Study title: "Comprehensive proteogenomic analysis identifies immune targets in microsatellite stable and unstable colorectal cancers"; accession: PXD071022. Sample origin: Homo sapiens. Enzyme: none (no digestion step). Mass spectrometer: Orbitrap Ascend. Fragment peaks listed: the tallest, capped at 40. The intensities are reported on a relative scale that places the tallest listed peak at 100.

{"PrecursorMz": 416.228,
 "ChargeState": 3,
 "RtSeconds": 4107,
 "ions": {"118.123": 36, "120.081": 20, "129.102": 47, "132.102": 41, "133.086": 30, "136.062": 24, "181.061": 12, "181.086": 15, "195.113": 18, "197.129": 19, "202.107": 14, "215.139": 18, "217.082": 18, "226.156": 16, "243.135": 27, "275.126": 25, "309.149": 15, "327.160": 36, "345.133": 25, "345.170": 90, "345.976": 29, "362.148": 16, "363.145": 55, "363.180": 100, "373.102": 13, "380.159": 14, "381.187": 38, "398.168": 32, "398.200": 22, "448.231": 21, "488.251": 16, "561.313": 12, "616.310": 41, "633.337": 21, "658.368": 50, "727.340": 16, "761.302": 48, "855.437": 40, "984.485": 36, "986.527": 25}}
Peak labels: imm. F 120.081 | y(1) 132.102 | b(2) 226.156 | y(2)-18 243.135 | b(4) 488.251 | b(5) 616.310 | b(7)-18 855.437 | b(8) 986.527
Proposed peptide: KPFDQKELEL (0.99)
Monoisotopic mass: 1245.6605 Da | Matched intensity: 19% | Backbone bonds with an ion: 5 of 9 | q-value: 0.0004 | Source protein: E3 ubiquitin-protein ligase SMURF1 (SMURF1, Q9HCE7) | Residues: 621-630 | Species: Homo sapiens | Residues the ladder does not order: K1-P2, F3-D4, K6-L8